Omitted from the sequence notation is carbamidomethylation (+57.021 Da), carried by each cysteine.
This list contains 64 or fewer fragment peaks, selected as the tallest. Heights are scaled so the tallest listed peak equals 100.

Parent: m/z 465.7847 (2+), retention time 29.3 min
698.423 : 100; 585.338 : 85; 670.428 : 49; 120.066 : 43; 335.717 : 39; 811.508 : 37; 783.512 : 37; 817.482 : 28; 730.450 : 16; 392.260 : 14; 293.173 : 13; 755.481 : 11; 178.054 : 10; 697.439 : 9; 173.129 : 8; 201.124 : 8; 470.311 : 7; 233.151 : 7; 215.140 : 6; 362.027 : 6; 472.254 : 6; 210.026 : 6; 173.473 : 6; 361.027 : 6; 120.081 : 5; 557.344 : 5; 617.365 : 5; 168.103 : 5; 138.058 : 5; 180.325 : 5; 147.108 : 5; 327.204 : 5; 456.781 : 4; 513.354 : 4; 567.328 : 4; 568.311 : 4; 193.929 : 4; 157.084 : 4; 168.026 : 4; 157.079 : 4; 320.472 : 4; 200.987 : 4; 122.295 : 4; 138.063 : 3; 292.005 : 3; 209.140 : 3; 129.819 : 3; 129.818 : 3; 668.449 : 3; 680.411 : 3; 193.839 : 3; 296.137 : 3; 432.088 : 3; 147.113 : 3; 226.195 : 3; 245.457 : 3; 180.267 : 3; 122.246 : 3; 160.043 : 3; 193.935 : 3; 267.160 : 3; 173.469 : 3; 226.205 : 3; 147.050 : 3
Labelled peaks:
120.066 → y1 +T
233.151 → y2 +L
617.365 → y5 +RDI
730.450 → y6 +I
817.482 → y7 +S
201.124 → b2 +LS
470.311 → b4 +IR
585.338 → b5 +D
293.173 → b5(2+)
698.423 → b6 +I
811.508 → b7 +L
215.140 → y2-H2O
567.328 → b5-H2O
568.311 → b5-NH3
680.411 → b6-H2O
173.129 → a2
557.344 → a5
670.428 → a6
783.512 → a7
456.781 → precursor-H2O(2+)
472.254 → int. SIRD
Proposed sequence: LSIRDILT, probability 99%
Modifications: none; Precursor mass error: +0.3 ppm; Cleavages seen: 7 of 7; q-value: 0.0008; Protein match: Formate--tetrahydrofolate ligase (ftsH, Q1PUK7); Position in protein: 538-545; Termini: one end was not made by the enzyme; Residues whose order the peaks leave open: none

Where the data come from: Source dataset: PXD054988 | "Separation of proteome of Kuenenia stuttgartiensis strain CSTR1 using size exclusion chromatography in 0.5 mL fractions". Biological source: Candidatus Kuenenia stuttgartensis. The sample: run type: fraction series; strain: CSTR1; material: cell extract; extract: size exclusion fraction F4 (0.5 mL); fraction: F4. Protease: trypsin. The fragmentation method was HCD, and the measurements were made on Orbitrap Fusion.